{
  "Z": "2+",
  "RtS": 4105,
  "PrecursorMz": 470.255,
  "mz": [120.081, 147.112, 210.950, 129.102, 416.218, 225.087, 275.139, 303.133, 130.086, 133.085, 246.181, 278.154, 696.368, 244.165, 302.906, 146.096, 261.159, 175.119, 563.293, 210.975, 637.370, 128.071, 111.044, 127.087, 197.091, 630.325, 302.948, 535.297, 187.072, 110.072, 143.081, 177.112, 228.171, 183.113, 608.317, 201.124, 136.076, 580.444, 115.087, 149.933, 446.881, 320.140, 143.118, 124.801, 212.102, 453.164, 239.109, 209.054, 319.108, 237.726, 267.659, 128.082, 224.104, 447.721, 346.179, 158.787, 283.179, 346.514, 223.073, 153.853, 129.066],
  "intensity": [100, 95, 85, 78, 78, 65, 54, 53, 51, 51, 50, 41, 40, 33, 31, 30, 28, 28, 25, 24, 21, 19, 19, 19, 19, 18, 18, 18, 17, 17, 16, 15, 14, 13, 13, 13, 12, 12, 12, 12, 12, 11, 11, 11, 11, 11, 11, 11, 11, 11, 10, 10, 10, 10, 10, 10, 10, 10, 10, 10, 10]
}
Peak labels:
y1 +K: 147.112
y2 +M: 278.154
y5 +LFV: 637.370
b2 +[Delta:H(2)C(2)]-FE: 303.133
b3 +L: 416.218
b4 +F: 563.293
y1-H2O: 129.102
y1-NH3: 130.086
a1: 146.096
a2: 275.139
Imm-F: 120.081
Proposed peptide: [Delta:H(2)C(2)]-FELFVMK, 90%
Explained intensity: 40%
Backbone bonds with an ion: 5 of 6
From protein: Lysine--tRNA ligase (KARS1, Q15046)
Residues: 486-492
Taxon: Homo sapiens
Residues the ladder does not order: F1-E2

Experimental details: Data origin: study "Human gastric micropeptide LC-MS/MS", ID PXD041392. Taxon: Homo sapiens. Sample details: extract: 3-10 kDa ultrafiltration fraction. Cleaved with trypsin. Mass spectrometer Orbitrap Fusion Lumos, fragmentation HCD.